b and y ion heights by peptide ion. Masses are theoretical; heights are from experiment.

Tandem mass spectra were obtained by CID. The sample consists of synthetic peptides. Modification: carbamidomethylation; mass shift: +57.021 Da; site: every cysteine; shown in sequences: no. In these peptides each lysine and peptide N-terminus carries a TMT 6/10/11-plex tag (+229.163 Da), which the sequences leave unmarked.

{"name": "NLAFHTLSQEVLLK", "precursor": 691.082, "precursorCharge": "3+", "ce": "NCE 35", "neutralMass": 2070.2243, "MZ": [301.726, 344.213, 376.276, 406.734, 415.781, 457.297, 479.810, 489.360, 513.800, 523.326, 528.334, 557.316, 602.444, 621.346, 630.392, 675.403, 698.922, 701.512, 735.401, 772.456, 791.943, 807.974, 812.462, 830.555, 848.485, 864.516, 913.509, 958.613, 1026.593, 1045.646, 1113.625, 1158.729, 1259.777], "abundance": [50, 20, 829, 80, 10, 260, 40, 779, 190, 120, 50, 280, 699, 310, 70, 180, 20, 350, 999, 30, 939, 20, 140, 200, 979, 30, 90, 689, 60, 150, 30, 30, 20], "ion": ["y3++", "b1+", "y1+", "b5++", "y5++", "b2+", "y6++", "y2+", "b7++", "y7++", "b3+", "b8++", "y3+", "b9++", "y9++", "b4+", "y10++", "y4+", "b11++", "y11++", "b12++", "y12++", "b5+", "y5+", "b13++", "y13++", "b6+", "y6+", "b7+", "y7+", "b8+", "y8+", "y9+"]}

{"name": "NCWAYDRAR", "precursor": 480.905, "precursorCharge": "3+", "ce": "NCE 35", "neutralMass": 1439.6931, "MZ": [175.119, 201.632, 246.156, 259.146, 340.677, 344.213, 376.196, 402.257, 469.236, 504.244, 517.284, 549.251, 598.279, 633.798, 680.347, 690.323, 751.385, 761.360, 924.424, 1039.450], "abundance": [260, 999, 220, 50, 160, 190, 80, 160, 170, 789, 70, 140, 809, 519, 120, 340, 50, 450, 60, 519], "ion": ["y1+", "y3++", "y2+", "y4++", "y5++", "b1+", "y6++", "y3+", "y7++", "b2+", "y4+", "y8++", "b7++", "b8++", "y5+", "b3+", "y6+", "b4+", "b5+", "b6+"]}

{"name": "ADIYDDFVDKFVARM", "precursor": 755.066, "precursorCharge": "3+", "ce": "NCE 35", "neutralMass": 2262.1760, "MZ": [301.207, 377.197, 416.234, 476.265, 490.799, 529.318, 548.313, 597.847, 623.333, 671.381, 692.382, 728.895, 786.408, 807.409, 820.932, 867.940, 894.466, 922.436, 924.482, 944.001, 979.519, 980.591, 981.995, 1069.504, 1095.618, 1168.572, 1283.599], "abundance": [30, 20, 200, 20, 430, 70, 30, 40, 80, 999, 60, 549, 20, 320, 110, 50, 120, 460, 320, 100, 80, 80, 50, 40, 30, 20, 170], "ion": ["b1+", "y3+", "b2+", "y4+", "y6++", "b3+", "y7++", "y8++", "y5+", "y9++", "b4+", "y10++", "y11++", "b5+", "b10++", "y12++", "b11++", "b6+", "y13++", "b12++", "b13++", "y6+", "y14++", "b7+", "y7+", "b8+", "b9+"]}

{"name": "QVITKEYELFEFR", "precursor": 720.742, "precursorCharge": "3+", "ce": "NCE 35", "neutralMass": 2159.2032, "MZ": [322.187, 358.229, 457.297, 514.847, 570.381, 579.368, 598.298, 660.900, 671.429, 711.382, 725.421, 745.398, 781.963, 795.922, 840.425, 852.464, 855.498, 901.998, 920.019, 993.553, 1003.488, 1132.531], "abundance": [270, 90, 60, 50, 60, 140, 40, 120, 20, 100, 170, 10, 340, 90, 30, 140, 260, 220, 999, 90, 579, 20], "ion": ["y2+", "b1+", "b2+", "b5++", "b3+", "b6++", "y4+", "b7++", "b4+", "y5+", "b8++", "y9++", "b9++", "y10++", "y6+", "y11++", "b10++", "y12++", "b11++", "b12++", "y7+", "y8+"]}

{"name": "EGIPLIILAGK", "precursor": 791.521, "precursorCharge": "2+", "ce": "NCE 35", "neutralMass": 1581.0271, "MZ": [359.213, 376.276, 416.234, 433.297, 504.334, 529.318, 617.418, 626.371, 730.502, 739.455, 843.586, 852.539, 956.671, 965.623, 1053.723, 1078.707, 1149.745, 1166.807, 1206.766, 1223.829], "abundance": [140, 100, 300, 180, 200, 579, 230, 30, 230, 160, 120, 140, 30, 140, 999, 110, 100, 20, 50, 120], "ion": ["b1+", "y1+", "b2+", "y2+", "y3+", "b3+", "y4+", "b4+", "y5+", "b5+", "y6+", "b6+", "y7+", "b7+", "y8+", "b8+", "b9+", "y9+", "b10+", "y10+"]}

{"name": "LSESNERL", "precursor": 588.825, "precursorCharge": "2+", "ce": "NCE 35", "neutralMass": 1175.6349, "MZ": [288.203, 343.254, 417.246, 430.286, 523.277, 531.289, 559.329, 618.321, 646.361, 747.363, 760.404, 834.395, 889.446], "abundance": [420, 370, 80, 200, 809, 430, 999, 689, 230, 100, 440, 709, 909], "ion": ["y2+", "b1+", "y3+", "b2+", "b7++", "y4+", "b3+", "y5+", "b4+", "y6+", "b5+", "y7+", "b6+"]}

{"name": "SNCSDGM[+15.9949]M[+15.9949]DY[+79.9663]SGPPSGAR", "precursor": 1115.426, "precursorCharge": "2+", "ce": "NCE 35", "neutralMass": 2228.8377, "MZ": [431.245, 584.315, 591.276, 641.337, 678.308, 728.369, 776.776, 793.335, 850.356, 971.398, 997.392, 1086.425, 1144.427, 1233.461, 1259.454, 1437.517, 1502.484, 1552.544, 1589.516, 1646.537], "abundance": [30, 110, 30, 70, 40, 50, 60, 999, 10, 430, 30, 60, 20, 20, 200, 460, 20, 20, 20, 50], "ion": ["b2+", "y6+", "b3+", "y7+", "b4+", "y8+", "y14++", "b5+", "b6+", "y9+", "b7+", "y10+", "b8+", "y11+", "b9+", "y13+", "b10+", "y14+", "b11+", "b12+"]}

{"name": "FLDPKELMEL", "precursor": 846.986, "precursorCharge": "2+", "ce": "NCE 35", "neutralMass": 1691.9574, "MZ": [377.239, 490.323, 530.334, 594.855, 602.328, 605.350, 651.397, 658.870, 702.402, 716.917, 781.439, 1088.622, 1203.649, 1316.733], "abundance": [70, 60, 30, 140, 70, 999, 100, 10, 40, 220, 280, 909, 50, 40], "ion": ["b1+", "b2+", "b5++", "b6++", "y8++", "b3+", "b7++", "y9++", "b4+", "b8++", "b9++", "y7+", "y8+", "y9+"]}

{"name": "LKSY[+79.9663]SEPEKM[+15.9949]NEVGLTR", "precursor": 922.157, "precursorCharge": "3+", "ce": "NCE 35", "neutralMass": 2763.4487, "MZ": [343.254, 350.760, 389.251, 394.717, 446.272, 515.791, 545.341, 559.307, 623.828, 646.863, 672.354, 674.383, 700.512, 711.385, 736.876, 759.911, 787.544, 788.426, 824.432, 935.461, 989.022, 1030.574, 1032.979, 1046.044, 1110.565, 1117.606, 1160.099, 1188.610, 1211.608, 1245.152, 1246.648, 1292.719, 1295.676, 1472.744, 1518.815], "abundance": [20, 40, 20, 10, 140, 20, 350, 30, 210, 440, 30, 70, 150, 20, 90, 909, 190, 130, 160, 40, 100, 40, 30, 90, 450, 40, 170, 90, 120, 290, 999, 30, 300, 170, 60], "ion": ["b1+", "b2++", "y3+", "y7++", "y4+", "b4++", "y5+", "b5++", "b6++", "y9++", "b7++", "y6+", "b2+", "y10++", "b8++", "y11++", "b3+", "y7+", "y12++", "y8+", "b10++", "b4+", "y15++", "b11++", "b12++", "b5+", "b13++", "b14++", "y16++", "b15++", "b6+", "y9+", "b16++", "b8+", "y11+"]}

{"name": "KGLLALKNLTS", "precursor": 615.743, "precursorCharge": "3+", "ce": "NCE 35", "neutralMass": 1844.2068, "MZ": [294.218, 322.728, 379.270, 435.812, 471.331, 527.873, 587.428, 601.390, 629.900, 706.502, 757.534, 763.523, 791.482, 820.065, 870.618, 904.567, 941.655, 975.604, 1054.739, 1088.688, 1258.793], "abundance": [45, 76, 378, 424, 999, 287, 378, 121, 30, 197, 30, 166, 212, 106, 61, 121, 45, 136, 15, 76, 15], "ion": ["b1++", "b2++", "b3++", "b4++", "b5++", "b6++", "b1+", "y9++", "y10++", "b7++", "b3+", "b8++", "y5+", "b9++", "b4+", "y6+", "b5+", "y7+", "b6+", "y8+", "y10+"]}

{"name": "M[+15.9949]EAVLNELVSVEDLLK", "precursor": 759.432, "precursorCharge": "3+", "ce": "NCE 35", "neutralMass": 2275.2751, "MZ": [376.276, 377.206, 473.295, 489.360, 566.345, 577.285, 602.444, 676.354, 687.408, 717.471, 744.430, 789.438, 846.513, 886.024, 903.481, 945.582, 1032.614, 1145.607, 1244.766, 1430.776], "abundance": [999, 140, 53, 649, 18, 35, 105, 53, 70, 140, 140, 53, 263, 35, 35, 53, 123, 53, 333, 18], "ion": ["y1+", "b1+", "y6++", "y2+", "y8++", "b3+", "y3+", "b4+", "y10++", "y4+", "y11++", "b5+", "y5+", "y14++", "b6+", "y6+", "y7+", "b8+", "y9+", "b11+"]}